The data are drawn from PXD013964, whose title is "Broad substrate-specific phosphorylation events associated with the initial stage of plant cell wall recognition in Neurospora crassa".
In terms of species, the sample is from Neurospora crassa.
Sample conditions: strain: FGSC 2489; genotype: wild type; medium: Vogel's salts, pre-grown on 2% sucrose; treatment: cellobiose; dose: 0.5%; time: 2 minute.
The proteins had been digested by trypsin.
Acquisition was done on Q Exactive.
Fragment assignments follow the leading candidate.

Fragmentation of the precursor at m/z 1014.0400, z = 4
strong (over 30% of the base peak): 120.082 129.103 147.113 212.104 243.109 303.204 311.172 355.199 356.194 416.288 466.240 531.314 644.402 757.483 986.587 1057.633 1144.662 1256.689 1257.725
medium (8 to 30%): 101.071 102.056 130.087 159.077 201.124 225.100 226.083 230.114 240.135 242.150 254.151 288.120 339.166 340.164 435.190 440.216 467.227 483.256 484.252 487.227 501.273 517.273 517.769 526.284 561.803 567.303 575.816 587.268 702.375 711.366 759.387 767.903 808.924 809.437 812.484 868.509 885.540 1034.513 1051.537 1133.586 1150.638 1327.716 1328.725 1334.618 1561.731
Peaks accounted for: a1 101.071, Imm-E 102.056, Imm-F 120.082, y1-H2O 129.103, y1-NH3 130.087, y1 147.113, int. TG 159.077, int. IS 201.124, int. PN 212.104, b2-H2O 225.100, b2-NH3 226.083, int. TQ 230.114, int. LQ 242.150, b2 243.109, int. TGE 288.120, y3 303.204, int. PNV 311.172, b3-NH3 339.166, int. PNGA 340.164, b6++ 355.199, b3 356.194, y4 416.288, int. FTGE 435.190, int. PNVE 440.216, b4-H2O 466.240, b4-NH3 467.227, b4 484.252, int. PNGAF 487.227, b9-H2O++ 517.273, b9-NH3++ 517.769, b9++ 526.284, y5 531.314, b10-NH3++ 567.303, b10++ 575.816, y6 644.402, b13-NH3++ 702.375, y7 757.483, b14-NH3++ 759.387, b14++ 767.903, b15-NH3++ 808.924, y8-NH3 868.509, y8 885.540, y9 986.587, b9-NH3 1034.513, y10 1057.633, b10-NH3 1133.586, y11 1144.662, b10 1150.638, y12 1257.725
Leading candidate: QNLQKPNVEVAAQNVFNKPNGAFTGEISATQLLDLGVK
Assignment confidence: high, 90%
Mods: none
Theoretical neutral mass: 4052.1331 Da
Precursor error: -0.5 ppm
Bond coverage: 18 of 37
Protein match: Triosephosphate isomerase (tpi-1, Q7S2Z9)
Protein positions: 52-89
Taxon: Neurospora crassa
Residues whose order the peaks leave open: Q1-N2, K5-P6, N7-E9, A11-N14, V15-E26, G36-V37